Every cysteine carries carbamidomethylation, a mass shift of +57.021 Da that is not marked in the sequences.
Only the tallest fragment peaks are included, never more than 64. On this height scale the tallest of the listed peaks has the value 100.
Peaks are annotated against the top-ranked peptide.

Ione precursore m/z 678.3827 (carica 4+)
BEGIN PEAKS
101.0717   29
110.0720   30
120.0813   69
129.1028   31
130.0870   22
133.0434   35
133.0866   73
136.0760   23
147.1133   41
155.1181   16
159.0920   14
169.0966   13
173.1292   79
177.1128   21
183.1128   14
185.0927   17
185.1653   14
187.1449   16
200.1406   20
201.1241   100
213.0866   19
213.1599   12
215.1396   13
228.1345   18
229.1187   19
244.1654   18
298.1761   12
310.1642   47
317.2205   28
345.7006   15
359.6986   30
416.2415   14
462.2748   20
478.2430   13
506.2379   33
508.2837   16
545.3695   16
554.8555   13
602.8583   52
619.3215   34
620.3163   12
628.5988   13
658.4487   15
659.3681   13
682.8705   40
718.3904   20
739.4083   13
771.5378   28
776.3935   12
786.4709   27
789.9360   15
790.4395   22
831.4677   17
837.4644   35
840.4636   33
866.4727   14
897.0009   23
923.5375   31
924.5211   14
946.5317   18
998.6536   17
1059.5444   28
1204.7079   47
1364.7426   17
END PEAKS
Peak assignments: 110.0720: immonium H | 129.1028: y1-H2O | 130.0870: y1-NH3 | 133.0434: immonium C(cam) | 147.1133: y1 | 169.0966: int PA | 173.1292: a2 | 183.1128: b2-H2O | 185.0927: int SP | 185.1653: int LV-CO | 187.1449: int LT-CO | 201.1241: b2 | 213.0866: int PD | 213.1599: int LV | 215.1396: int LT | 298.1761: b3 | 317.2205: y3 | 462.2748: y9++ | 506.2379: int PDVGH | 602.8583: y12++ | 619.3215: int PDVGHL | 682.8705: y13++ | 739.4083: y14++ | 786.4709: y8 | 789.9360: y15++ | 790.4395: y15++ isotope | 831.4677: y16-H2O++ | 837.4644: y24+++ | 840.4636: y16++ | 866.4727: y25+++ | 897.0009: y17++ | 923.5375: y9 | 946.5317: y18++ | 1204.7079: y12 | 1364.7426: y13
Call: LSPDVGHLVLTTLCPALHALVADGLK (prob. 0.99)
PTMs: only the fixed ones
Formula: C122H204N32O35S
Precursor mass error: +4.8 ppm
Bond coverage: 14 of 25
Protein: AP-4 complex accessory subunit RUSC1 (RUSC1, Q9BVN2)
Protein positions: 519-544
Order not fixed by the main ion series: D4-L8, P15-L17, A19-D23, G24-L25

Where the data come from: Sampled organism(s): Homo sapiens. Sample details: material: cell line; strain: IGROV1. Digestion of the proteins employed trypsin. The fragmentation method was HCD.